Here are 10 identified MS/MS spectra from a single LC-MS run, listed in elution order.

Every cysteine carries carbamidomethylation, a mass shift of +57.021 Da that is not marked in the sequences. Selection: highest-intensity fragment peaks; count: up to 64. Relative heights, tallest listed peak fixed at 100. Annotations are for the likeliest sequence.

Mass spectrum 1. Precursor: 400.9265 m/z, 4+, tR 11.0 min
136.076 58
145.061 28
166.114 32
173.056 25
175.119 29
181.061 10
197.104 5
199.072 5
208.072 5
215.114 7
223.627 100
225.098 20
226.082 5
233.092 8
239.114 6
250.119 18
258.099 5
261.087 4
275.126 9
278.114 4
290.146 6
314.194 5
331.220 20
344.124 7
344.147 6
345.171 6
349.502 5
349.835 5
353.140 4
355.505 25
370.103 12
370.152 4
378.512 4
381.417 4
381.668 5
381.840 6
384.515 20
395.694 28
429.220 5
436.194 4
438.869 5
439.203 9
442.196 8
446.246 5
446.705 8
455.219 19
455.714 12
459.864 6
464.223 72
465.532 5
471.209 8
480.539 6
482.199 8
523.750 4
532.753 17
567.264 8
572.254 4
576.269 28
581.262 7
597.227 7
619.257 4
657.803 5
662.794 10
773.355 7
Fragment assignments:
mz,ion
175.119,y1 +R
331.220,y2 +R
166.114,y2^2
446.246,y3 +D
223.627,y3^2
345.171,y5^2 +QD
395.694,y6^2 +T
464.223,y7^2 +H
532.753,y8^2 +H
355.505,y8^3
576.269,y9^2 +S
384.515,y9^3
657.803,y10^2 +Y
438.869,y10^3
173.056,b1 +(carb)-E
314.194,y2-NH3
429.220,y3-NH3
215.114,y3-NH3^2
773.355,y6-NH3
455.219,y7-H2O^2
455.714,y7-NH3^2
523.750,y8-H2O^2
567.264,y9-H2O^2
145.061,a1
197.104,internal-SH-CO
225.098,internal-SH
239.114,internal-HT
250.119,internal-NY-CO
275.126,internal-HH
278.114,internal-NY
482.199,internal-HTQD
136.076,Imm-Y
Peptide call: (carb)-ENYSHHTQDDRR
How sure: very strong
Alternative assignments: none found

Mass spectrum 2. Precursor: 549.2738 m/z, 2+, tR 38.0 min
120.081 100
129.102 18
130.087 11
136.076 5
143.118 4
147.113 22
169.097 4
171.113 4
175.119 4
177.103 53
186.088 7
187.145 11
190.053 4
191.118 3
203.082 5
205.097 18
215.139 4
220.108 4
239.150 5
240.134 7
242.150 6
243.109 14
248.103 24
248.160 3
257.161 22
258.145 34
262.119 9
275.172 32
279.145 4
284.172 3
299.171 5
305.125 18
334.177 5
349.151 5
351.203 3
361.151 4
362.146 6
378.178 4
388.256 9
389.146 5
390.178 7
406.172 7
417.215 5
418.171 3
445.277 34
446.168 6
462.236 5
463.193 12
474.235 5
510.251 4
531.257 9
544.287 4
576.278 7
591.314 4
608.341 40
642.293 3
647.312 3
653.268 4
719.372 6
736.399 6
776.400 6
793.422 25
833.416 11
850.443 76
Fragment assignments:
mz,ion
147.113,y1 +K
275.172,y2 +Q
388.256,y3 +I
445.277,y4 +G
608.341,y5 +Y
736.399,y6 +Q
793.422,y7 +G
850.443,y8 +G
248.103,b2 +(carb)-GF
305.125,b3 +G
362.146,b4 +G
653.268,b6 +QY
129.102,y1-H2O
130.087,y1-NH3
257.161,y2-H2O
258.145,y2-NH3
591.314,y5-NH3
719.372,y6-NH3
776.400,y7-NH3
833.416,y8-NH3
417.215,y8-NH3^2
220.108,a2
143.118,internal-GI-CO
171.113,internal-GI
177.103,internal-FG-CO
186.088,internal-GQ
205.097,internal-FG
242.150,internal-IQ
243.109,internal-GGQ
262.119,internal-FGG
299.171,internal-GIQ
334.177,internal-YGI
349.151,internal-GQY
390.178,internal-FGGQ
406.172,internal-GGQY
462.236,internal-QYGI
120.081,Imm-F
136.076,Imm-Y
Peptide call: (carb)-GFGGQYGIQK
How sure: very strong
Alternative assignments: none found

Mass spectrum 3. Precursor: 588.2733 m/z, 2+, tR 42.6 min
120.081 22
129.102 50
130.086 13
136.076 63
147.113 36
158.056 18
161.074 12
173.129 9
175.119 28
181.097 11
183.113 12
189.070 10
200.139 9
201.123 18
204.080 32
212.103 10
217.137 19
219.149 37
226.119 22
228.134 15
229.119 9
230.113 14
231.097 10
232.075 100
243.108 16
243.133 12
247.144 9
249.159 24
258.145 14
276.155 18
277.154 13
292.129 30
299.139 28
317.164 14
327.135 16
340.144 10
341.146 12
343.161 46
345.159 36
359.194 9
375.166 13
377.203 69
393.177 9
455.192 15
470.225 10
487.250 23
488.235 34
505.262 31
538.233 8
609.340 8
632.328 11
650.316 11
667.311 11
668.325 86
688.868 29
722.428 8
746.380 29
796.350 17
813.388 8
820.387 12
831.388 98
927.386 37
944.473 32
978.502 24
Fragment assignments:
mz,ion
147.113,y1 +K
276.155,y2 +E
377.203,y3 +T
505.262,y4 +Q
668.325,y5 +Y
831.388,y6 +Y
944.473,y7 +L
232.075,b2 +(carb)-GM
345.159,b3 +L
129.102,y1-H2O
130.086,y1-NH3
258.145,y2-H2O
359.194,y3-H2O
487.250,y4-H2O
488.235,y4-NH3
650.316,y5-H2O
204.080,a2
317.164,a3
212.103,internal-QT-H2O
230.113,internal-QT
231.097,internal-TE
249.159,internal-LY-CO
277.154,internal-LY
292.129,internal-YQ
299.139,internal-YY-CO
327.135,internal-YY
375.166,internal-YQT-H2O
393.177,internal-YQT
455.192,internal-YYQ
136.076,Imm-Y
Peptide call: (carb)-GMLYYQTEK
How sure: very strong
Alternative assignments: none found

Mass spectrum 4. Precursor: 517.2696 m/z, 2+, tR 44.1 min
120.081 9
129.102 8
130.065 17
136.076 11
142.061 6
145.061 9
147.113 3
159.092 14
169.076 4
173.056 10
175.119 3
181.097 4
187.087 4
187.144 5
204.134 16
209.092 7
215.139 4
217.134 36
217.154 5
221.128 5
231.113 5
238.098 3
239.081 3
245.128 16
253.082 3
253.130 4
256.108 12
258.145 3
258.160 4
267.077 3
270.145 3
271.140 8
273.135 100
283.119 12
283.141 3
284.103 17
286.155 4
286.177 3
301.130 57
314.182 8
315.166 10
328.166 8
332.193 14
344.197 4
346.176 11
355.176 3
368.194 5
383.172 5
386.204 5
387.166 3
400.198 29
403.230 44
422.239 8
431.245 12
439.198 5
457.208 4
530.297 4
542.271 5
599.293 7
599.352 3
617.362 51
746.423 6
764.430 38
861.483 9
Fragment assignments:
mz,ion
147.113,y1 +K
204.134,y2 +G
332.193,y3 +Q
403.230,y4 +A
617.362,y6 +TI
764.430,y7 +F
861.483,y8 +P
431.245,y8^2
173.056,b1 +(carb)-E
129.102,y1-H2O
314.182,y3-H2O
315.166,y3-NH3
386.204,y4-NH3
599.352,y6-H2O
746.423,y7-H2O
422.239,y8-H2O^2
145.061,a1
286.177,internal-TIA
328.166,internal-PFT-H2O
346.176,internal-PFT
530.297,internal-PFTIA
120.081,Imm-F
Peptide call: (carb)-EPFTIAQGK
How sure: very strong
Alternative assignments: none found

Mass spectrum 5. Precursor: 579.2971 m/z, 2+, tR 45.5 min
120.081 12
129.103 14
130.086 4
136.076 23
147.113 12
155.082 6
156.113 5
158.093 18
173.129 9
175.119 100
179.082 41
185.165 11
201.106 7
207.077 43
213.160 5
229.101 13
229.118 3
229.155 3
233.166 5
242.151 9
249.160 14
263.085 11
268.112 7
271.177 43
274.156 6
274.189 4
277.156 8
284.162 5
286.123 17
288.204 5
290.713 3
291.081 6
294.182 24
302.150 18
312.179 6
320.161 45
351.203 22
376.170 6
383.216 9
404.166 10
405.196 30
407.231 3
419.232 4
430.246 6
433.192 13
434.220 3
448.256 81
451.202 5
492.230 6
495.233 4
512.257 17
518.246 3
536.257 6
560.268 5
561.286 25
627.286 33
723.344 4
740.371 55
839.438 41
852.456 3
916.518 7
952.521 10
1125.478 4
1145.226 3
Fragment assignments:
mz,ion
175.119,y1 +R
312.179,y2 +H
383.216,y3 +A
512.257,y4 +E
627.286,y5 +D
740.371,y6 +I
839.438,y7 +V
952.521,y8 +L
158.093,y1-NH3
495.233,y4-NH3
723.344,y6-NH3
136.076,Imm-Y
Peptide call: (ac)-YLVIDEAHR
How sure: strong
Alternative assignments: none found

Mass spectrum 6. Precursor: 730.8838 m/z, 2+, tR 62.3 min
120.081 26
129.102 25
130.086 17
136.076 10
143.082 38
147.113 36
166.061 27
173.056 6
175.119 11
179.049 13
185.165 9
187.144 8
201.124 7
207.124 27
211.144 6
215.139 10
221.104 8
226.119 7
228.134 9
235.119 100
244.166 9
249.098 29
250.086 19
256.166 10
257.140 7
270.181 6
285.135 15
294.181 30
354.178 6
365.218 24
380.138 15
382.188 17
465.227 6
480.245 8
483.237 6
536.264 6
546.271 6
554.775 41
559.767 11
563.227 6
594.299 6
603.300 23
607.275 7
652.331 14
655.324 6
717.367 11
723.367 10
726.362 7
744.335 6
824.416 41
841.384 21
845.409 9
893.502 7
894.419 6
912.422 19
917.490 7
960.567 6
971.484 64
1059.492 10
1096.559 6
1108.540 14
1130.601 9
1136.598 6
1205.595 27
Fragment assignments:
mz,ion
147.113,y1 +K
294.181,y2 +F
365.218,y3 +A
480.245,y4 +D
652.331,y6 +TA
723.367,y7 +A
824.416,y8 +T
971.484,y9 +F
1108.540,y10 +H
554.775,y10^2
1205.595,y11 +P
603.300,y11^2
143.082,b1 +(carb)-V
256.166,b2 +I
129.102,y1-H2O
130.086,y1-NH3
594.299,y11-H2O^2
207.124,internal-PH-CO
211.144,internal-IP
235.119,internal-PH
257.140,internal-HF-CO
285.135,internal-HF
382.188,internal-PHF
483.237,internal-PHFT
655.324,internal-PHFTAT
120.081,Imm-F
Peptide call: (carb)-VIPHFTATADAFK
How sure: very strong
Alternative assignments: none found

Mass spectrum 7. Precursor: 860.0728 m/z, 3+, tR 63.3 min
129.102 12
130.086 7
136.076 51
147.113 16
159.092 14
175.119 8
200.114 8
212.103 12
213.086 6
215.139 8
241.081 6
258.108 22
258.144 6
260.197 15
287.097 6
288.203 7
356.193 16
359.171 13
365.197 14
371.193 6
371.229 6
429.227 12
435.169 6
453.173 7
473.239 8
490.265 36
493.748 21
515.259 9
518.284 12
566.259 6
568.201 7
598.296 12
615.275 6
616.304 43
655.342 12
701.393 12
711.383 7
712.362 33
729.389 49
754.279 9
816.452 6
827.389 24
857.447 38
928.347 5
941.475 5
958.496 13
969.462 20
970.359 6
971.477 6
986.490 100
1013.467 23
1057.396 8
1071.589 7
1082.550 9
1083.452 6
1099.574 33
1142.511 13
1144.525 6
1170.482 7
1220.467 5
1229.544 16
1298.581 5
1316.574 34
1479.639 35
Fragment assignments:
mz,ion
147.113,y1 +K
260.197,y2 +L
518.284,y4 +EE
655.342,y5 +H
712.362,y6 +G
827.389,y7 +D
1013.467,y8 +W
1142.511,y9 +E
1229.544,y10 +S
615.275,y10^2
1316.574,y11 +S
1479.639,y12 +Y
200.114,b1 +(carb)-R
515.259,b4 +VSE
616.304,b5 +T
729.389,b6 +L
365.197,b6^2
857.447,b7 +Q
429.227,b7^2
986.490,b8 +E
493.748,b8^2
1099.574,b9 +I
129.102,y1-H2O
130.086,y1-NH3
371.229,y3-H2O
598.296,b5-H2O
711.383,b6-H2O
356.193,b6-H2O^2
969.462,b8-NH3
1082.550,b9-NH3
701.393,a6
958.496,a8
215.139,internal-TL
258.108,internal-QE
371.193,internal-LQE
453.173,internal-GHEE
136.076,Imm-Y
159.092,Imm-W
Peptide call: (carb)-RVSETLQEIYSSEWDGHEELK
How sure: very strong
Alternative assignments: none found

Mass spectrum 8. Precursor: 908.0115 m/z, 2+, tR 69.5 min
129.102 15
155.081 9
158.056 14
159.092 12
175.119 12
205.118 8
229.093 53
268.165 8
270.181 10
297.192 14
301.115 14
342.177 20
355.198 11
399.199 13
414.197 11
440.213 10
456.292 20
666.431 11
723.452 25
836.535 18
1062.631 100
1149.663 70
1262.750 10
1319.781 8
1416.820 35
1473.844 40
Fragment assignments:
mz,ion
175.119,y1 +R
456.292,y4 +PAL
666.431,y6 +PL
723.452,y7 +G
836.535,y8 +L
1062.631,y10 +PE
1149.663,y11 +S
1262.750,y12 +L
1319.781,y13 +G
1416.820,y14 +P
1473.844,y15 +G
158.056,b1 +(carb)-N
229.093,b2 +A
342.177,b3 +L
399.199,b4 +G
155.081,internal-GP
268.165,internal-LGP
355.198,internal-PGLS
Peptide call: (carb)-NALGPGLSPELGPLPALR
How sure: very strong
Alternative assignments: none found

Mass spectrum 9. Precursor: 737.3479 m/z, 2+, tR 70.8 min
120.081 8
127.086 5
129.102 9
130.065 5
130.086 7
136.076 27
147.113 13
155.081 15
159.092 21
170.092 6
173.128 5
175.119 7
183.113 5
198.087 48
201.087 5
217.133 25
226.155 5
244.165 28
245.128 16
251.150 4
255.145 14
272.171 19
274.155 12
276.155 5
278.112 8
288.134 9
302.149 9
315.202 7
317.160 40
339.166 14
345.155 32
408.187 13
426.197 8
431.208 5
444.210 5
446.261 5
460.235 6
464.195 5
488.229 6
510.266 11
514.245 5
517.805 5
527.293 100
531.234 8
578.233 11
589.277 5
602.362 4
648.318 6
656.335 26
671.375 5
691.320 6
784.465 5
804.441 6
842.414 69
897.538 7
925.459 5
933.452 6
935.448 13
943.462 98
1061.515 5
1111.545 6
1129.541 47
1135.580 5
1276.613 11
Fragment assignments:
mz,ion
175.119,y1 +R
272.171,y2 +P
527.293,y5 +PSA
656.335,y6 +E
842.414,y7 +W
943.462,y8 +T
1129.541,y9 +W
1276.613,y10 +F
198.087,b2 +(carb)-GP
345.155,b3 +F
531.234,b4 +W
255.145,y2-NH3
510.266,y5-NH3
925.459,y8-H2O
170.092,a2
317.160,a3
217.133,internal-PF-CO
245.128,internal-PF
288.134,internal-WT
431.208,internal-PFW
120.081,Imm-F
159.092,Imm-W
Peptide call: (carb)-GPFWTWEPSAPR
How sure: very strong
Alternative assignments: none found

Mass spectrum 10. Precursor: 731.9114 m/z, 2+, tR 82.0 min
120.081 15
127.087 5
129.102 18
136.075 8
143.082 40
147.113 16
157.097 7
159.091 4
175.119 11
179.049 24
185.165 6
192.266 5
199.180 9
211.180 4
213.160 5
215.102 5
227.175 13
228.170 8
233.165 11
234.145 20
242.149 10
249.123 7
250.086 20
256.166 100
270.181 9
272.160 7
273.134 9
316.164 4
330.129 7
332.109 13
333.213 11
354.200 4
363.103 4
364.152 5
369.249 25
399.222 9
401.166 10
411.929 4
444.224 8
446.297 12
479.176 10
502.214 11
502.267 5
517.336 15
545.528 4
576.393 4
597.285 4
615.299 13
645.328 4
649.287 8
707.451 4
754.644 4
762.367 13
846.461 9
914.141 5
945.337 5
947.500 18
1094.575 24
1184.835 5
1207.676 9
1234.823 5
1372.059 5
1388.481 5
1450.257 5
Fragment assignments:
mz,ion
147.113,y1 +K
234.145,y2 +S
333.213,y3 +V
446.297,y4 +L
517.336,y5 +A
846.461,y8 +DDV
947.500,y9 +T
1094.575,y10 +F
143.082,b1 +(carb)-V
256.166,b2 +L
369.249,b3 +L
129.102,y1-H2O
228.170,a2
185.165,internal-LV-CO
199.180,internal-LL-CO
213.160,internal-LV
215.102,internal-DV
227.175,internal-LL
249.123,internal-FT
330.129,internal-DDV
332.109,internal-TDD
364.152,internal-FTD
399.222,internal-DVAL
401.166,internal-DDVA
479.176,internal-FTDD
120.081,Imm-F
Peptide call: (carb)-VLLFTDDVALVSK
How sure: very strong
Alternative assignments: none found

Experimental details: This sample is of Homo sapiens origin. The sample: clinical group: histologically normal; time: adult; material: monocytes; extract: basic reversed-phase peptide fractionation; method: basic reversed-phase fractionation, LTQ Orbitrap Elite; fraction: 16. Digestion enzyme: trypsin. Frag. method: HCD.